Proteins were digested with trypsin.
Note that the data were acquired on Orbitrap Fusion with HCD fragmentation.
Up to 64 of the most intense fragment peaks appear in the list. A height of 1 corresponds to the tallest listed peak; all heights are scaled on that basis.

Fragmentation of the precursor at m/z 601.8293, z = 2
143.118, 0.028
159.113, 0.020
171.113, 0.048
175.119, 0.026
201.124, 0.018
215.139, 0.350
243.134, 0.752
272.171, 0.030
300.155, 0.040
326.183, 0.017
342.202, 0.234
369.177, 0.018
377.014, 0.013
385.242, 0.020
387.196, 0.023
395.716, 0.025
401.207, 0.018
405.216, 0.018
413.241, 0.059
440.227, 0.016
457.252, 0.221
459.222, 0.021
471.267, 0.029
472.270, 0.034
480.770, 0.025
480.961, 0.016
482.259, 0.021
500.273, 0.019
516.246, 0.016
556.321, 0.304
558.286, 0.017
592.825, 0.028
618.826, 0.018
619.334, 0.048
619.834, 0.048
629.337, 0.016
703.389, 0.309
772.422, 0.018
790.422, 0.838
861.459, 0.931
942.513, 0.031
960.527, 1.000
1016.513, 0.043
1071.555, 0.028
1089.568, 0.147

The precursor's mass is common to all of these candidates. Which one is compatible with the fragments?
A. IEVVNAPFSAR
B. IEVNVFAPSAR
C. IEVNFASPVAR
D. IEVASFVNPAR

D, that is, IEVASFVNPAR. b and y ion matches: 7 for A, 7 for B, 7 for C and 14 for D.

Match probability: 99%
Fragment ions: 175.119 (y1), 457.252 (y4), 556.321 (y5), 703.389 (y6), 790.422 (y7), 395.716 (y7^2), 861.459 (y8), 960.527 (y9), 480.770 (y9^2), 1089.568 (y10), 243.134 (b2), 342.202 (b3), 413.241 (b4), 500.273 (b5), 326.183 (y3-NH3), 440.227 (y4-NH3), 942.513 (y9-H2O), 1071.555 (y10-H2O), 482.259 (b5-H2O), 215.139 (a2), 385.242 (a4), 592.825 (precursor-H2O^2), 143.118 (int. VA-CO), 171.113 (int. VA), 300.155 (int. EVA), 405.216 (int. VASF)